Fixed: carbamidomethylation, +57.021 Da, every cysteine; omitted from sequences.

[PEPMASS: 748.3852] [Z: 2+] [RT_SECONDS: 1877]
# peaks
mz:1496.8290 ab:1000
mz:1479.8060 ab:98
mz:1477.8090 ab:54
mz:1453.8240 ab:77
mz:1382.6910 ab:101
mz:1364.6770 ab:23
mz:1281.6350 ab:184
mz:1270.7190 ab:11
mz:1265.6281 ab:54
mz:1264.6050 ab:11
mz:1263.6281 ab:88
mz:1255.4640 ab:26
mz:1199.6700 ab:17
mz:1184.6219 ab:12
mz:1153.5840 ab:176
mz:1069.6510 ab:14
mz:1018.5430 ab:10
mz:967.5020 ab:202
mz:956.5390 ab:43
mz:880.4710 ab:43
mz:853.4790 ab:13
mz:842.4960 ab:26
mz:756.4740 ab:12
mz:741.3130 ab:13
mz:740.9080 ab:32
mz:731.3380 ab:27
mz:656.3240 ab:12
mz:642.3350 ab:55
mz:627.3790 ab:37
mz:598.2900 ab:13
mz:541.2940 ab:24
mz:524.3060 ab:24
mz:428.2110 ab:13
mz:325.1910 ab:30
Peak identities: 967.5020 (y8), 1281.6350 (y10), 1153.5840 (y9), 1382.6910 (y11), 1263.6281 (y10-H2O), 880.4710 (y7), 325.1910 (b3-H2O), 731.3380 (b6), 524.3060 (y4), 1364.6770 (y11-H2O), 598.2900 (b5-H2O), 1264.6050 (y10-NH3)
Best candidate: ITQWSDQLTYLK
Match probability: 0.99
Other contenders: none
PTMs: none
Chemical formula: C69H106N16O21
Intensity explained: 36%
Bond coverage: 7 of 11
Species: Periconia digitata
Precursor neutral mass: 1494.756 Da
Specificity: one end was not made by the enzyme

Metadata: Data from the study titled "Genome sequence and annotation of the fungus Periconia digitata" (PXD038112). The sample under study is from Periconia digitata. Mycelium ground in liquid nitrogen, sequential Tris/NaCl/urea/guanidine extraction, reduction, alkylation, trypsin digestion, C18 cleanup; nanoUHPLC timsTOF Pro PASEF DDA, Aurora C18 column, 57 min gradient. Experimental condition: strain: Y3 (CNCM I-4278); material: mycelium. Digested with trypsin. The data come from timsTOF Pro.